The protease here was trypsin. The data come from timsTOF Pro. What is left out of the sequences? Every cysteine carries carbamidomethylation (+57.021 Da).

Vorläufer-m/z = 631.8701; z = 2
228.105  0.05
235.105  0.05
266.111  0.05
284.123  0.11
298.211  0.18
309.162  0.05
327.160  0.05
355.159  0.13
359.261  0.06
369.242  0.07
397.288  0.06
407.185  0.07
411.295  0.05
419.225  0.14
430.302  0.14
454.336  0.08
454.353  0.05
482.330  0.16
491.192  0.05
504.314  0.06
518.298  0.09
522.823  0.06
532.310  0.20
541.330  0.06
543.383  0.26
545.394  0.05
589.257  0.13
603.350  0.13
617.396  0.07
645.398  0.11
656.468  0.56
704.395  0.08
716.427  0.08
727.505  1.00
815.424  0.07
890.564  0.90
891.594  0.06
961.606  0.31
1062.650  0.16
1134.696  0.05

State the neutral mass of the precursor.
A neutral mass of 1261.726 Da follows from (m/z − 1.00728) × 2.

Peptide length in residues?
It has 12 residues.

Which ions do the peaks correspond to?
y3 359.26, y4 430.30, y5 543.38, y6 656.47, y7 727.51, y8 890.56, y9 961.61, y10 1062.65, y10-18^2 522.82, b3-18 284.12, b4-18 355.16, b6-18 589.26, b8-18 815.42, internal-AY 235.11, internal-ALL 298.21, internal-LLAL 411.30, internal-AYAL 419.23

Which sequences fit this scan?
EATAYALLALVK (99%)

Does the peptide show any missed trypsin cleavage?
None.

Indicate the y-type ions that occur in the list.
y3, y4, y5, y6, y7, y8, y9 and y10.

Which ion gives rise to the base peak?
For m/z 727.505, the assignment is y7: the last 7 residues (ALLALVK), charge 1+.

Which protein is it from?
Uncharacterized protein (A0A8C1RU55, Cyprinus carpio), residues 1209 to 1220; it is shared, with other genes numbering 39.